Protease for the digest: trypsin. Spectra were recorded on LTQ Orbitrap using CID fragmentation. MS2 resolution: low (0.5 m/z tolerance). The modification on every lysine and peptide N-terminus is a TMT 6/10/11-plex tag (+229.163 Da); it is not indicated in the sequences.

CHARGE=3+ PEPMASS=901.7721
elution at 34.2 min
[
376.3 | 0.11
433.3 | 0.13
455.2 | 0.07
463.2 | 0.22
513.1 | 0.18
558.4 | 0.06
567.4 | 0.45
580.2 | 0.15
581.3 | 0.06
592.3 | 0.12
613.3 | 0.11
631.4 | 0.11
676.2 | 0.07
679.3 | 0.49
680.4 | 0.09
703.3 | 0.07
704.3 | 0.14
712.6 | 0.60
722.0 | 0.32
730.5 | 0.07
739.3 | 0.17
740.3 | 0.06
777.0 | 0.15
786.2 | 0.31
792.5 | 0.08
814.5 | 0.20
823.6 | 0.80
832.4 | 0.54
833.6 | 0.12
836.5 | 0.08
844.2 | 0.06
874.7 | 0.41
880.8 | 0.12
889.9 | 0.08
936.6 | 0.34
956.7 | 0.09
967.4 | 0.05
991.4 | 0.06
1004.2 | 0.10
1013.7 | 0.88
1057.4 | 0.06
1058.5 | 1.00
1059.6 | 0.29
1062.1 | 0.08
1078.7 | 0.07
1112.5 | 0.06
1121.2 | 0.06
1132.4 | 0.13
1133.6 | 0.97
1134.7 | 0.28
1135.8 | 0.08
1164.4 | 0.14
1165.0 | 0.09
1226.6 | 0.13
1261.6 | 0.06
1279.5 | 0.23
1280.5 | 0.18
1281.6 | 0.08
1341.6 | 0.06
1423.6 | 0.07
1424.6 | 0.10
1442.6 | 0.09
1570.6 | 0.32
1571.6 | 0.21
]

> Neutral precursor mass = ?
The expression (m/z − 1.00728) × 3 evaluates to 2702.294 Da.

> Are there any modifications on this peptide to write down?
The answer is no.

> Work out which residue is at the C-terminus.
Lysine [K].

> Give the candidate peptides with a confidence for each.
MEVDQPEPADTQPEDISESK
Certainty: high
Not ruled out: none

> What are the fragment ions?
376.3: y1 +K, 463.2: y2 +S, 592.3: y3 +E, 679.3: y4 +S, 792.5: y5 +I, 1133.6: y8 +PED, 567.4: y8 2+, 1261.6: y9 +Q, 631.4: y9 2+, 739.3: y11 2+ +DT, 823.6: y13 2+ +PA, 936.6: y15 2+ +PE, 704.3: b4, 832.4: b5 +Q, 1058.5: b7 +PE, 1226.6: b9 +PA, 1341.6: b10 +D, 1442.6: b11 +T, 722.0: b11 2+, 1570.6: b12 +Q, 786.2: b12 2+, 956.7: b15 2+ +PED, 1121.2: b18 2+ +ISE, 1164.4: b19 2+ +S, 730.5: y11-H2O 2+, 991.4: y16-H2O 2+, 1424.6: b11-H2O, 777.0: b12-H2O 2+, 889.9: b14-H2O 2+, 1004.2: b16-H2O 2+, 814.5: y13-H2O 2+ or b5-H2O, 680.4: y4 isotope, 833.6: b5 isotope, 1059.6: b7 isotope, 1134.7: y8 isotope, 1571.6: b12 isotope

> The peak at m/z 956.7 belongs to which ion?
The signal at m/z 956.7 is annotated b15 2+: the first 15 residues (MEVDQPEPADTQPED), charge 2+.

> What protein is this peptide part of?
Histone acetyltransferase p300 (EP300, Q09472), residues 982 to 1001.

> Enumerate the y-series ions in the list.
y1, y2, y3, y4, y5, y8, y9, y11, y13 and y15.

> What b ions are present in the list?
b4, b5, b7, b9, b10, b11, b12, b15, b18 and b19.